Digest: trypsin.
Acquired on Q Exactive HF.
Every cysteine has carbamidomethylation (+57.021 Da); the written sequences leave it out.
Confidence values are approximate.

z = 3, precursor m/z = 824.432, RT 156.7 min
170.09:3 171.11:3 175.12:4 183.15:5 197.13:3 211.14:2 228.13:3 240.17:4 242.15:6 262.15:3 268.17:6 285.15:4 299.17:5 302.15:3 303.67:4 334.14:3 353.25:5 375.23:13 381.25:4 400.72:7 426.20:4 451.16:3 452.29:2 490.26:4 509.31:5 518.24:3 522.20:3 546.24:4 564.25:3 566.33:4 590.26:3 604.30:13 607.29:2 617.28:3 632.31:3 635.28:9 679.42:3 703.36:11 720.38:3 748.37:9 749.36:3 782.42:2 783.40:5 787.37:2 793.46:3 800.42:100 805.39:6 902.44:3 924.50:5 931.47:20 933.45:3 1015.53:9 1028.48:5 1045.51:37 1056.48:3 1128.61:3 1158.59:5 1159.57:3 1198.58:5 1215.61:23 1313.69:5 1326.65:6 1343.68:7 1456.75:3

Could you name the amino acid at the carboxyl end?
R (arginine).

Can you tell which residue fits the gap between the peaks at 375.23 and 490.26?
Peak-to-peak difference 115.03; matches aspartate (D), residue mass 115.03.

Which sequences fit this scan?
LGMFDAIGPILQGLNMPVNDLSR
Estimated confidence: 99%

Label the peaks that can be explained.
- 171.11: b2
- 175.12: y1
- 183.15: internal PI-CO
- 197.13: internal PV
- 211.14: internal PI
- 228.13: internal LN
- 242.15: internal LQ
- 262.15: y2
- 268.17: internal IGP
- 285.15: internal GLN
- 299.17: internal LQG
- 302.15: b3
- 334.14: internal FDA
- 375.23: y3
- 381.25: internal IGPI
- 400.72: y7++
- 426.20: internal PVND
- 451.16: internal GMFD
- 452.29: internal PILQ
- 490.26: y4
- 546.24: b5-H2O
- 564.25: b5
- 604.30: y5
- 607.29: a6
- 635.28: b6
- 720.38: a7
- 748.37: b7
- 782.42: y7-H2O
- 783.40: y7-NH3
- 787.37: b8-H2O
- 800.42: y7
- 805.39: b8
- 902.44: b9
- 931.47: y8
- 1015.53: b10
- 1028.48: y9-NH3
- 1045.51: y9
- 1128.61: b11
- 1158.59: y10
- 1198.58: y11-NH3
- 1215.61: y11
- 1313.69: b13
- 1326.65: y12-NH3
- 1343.68: y12
- 1456.75: y13

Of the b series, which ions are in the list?
b2, b3, b5, b6, b7, b8, b9, b10, b11 and b13.